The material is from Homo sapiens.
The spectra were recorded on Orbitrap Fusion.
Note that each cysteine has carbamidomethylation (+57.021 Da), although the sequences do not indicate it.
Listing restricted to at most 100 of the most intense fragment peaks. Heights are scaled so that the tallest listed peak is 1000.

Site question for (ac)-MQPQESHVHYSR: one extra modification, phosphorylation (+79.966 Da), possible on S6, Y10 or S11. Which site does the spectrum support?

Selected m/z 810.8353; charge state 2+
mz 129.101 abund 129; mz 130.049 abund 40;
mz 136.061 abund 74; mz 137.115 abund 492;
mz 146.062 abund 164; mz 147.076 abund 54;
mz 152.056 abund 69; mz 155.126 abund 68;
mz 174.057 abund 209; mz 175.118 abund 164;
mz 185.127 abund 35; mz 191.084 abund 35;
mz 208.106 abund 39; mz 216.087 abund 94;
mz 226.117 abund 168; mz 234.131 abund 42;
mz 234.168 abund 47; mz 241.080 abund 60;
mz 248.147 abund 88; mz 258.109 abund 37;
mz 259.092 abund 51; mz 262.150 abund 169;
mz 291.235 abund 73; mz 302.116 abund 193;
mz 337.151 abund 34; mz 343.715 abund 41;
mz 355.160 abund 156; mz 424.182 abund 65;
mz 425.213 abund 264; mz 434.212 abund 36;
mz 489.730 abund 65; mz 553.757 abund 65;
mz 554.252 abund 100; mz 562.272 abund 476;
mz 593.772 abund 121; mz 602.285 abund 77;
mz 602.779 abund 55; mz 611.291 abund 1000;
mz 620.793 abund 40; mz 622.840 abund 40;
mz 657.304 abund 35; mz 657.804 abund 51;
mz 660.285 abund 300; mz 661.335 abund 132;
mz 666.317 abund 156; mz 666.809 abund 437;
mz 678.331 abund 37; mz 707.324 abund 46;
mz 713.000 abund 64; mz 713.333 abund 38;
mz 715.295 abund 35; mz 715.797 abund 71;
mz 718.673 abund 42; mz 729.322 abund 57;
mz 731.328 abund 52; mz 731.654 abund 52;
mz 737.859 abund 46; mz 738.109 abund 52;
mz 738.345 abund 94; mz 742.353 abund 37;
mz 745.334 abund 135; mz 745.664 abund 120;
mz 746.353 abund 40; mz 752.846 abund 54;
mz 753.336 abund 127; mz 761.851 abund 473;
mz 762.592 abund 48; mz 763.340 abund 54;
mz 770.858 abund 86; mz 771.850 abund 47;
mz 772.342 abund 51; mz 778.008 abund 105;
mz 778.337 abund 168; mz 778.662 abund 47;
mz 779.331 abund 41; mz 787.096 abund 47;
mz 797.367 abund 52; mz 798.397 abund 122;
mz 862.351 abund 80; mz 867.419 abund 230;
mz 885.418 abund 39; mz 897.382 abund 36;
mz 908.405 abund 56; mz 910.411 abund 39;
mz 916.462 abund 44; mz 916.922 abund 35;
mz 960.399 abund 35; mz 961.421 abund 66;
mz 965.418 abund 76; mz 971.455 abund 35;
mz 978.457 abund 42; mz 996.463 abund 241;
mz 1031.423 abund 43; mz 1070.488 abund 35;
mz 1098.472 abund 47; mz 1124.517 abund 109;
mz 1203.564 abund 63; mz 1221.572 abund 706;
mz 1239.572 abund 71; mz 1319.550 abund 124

Assigned site S6: (ac)-MQPQES(ph)HVHYSR. Checked against y3 at 425.213, y4 at 562.272 and y5 at 661.335: S6 fits, no fit for Y10. When tested against y2 at 262.150, y3 at 425.213 and y4 at 562.272, the placement at S6 holds and the placement at S11 does not.

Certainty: high, 99%
Assigned peaks: 175.118 y1 +R, 262.150 y2 +S, 425.213 y3 +Y, 562.272 y4 +H, 661.335 y5 +V, 798.397 y6 +H, 1319.550 y10, 660.285 y10++, 174.057 b1 +(ac)-M, 302.116 b2 +Q, 867.419 y7-H3PO4, 434.212 y7-H3PO4++, 996.463 y8-H3PO4, 1124.517 y9-H3PO4, 1221.572 y10-H3PO4, 611.291 y10-H3PO4++, 715.295 y11-H2O++, 715.797 y11-NH3++, 862.351 b7-H3PO4, 961.421 b8-H3PO4, 1098.472 b9-H3PO4, 146.062 a1, 761.851 precursor-H3PO4++, 226.117 internal-QP, 258.109 internal-QE, 337.151 internal-PQE-H2O, 355.160 internal-PQE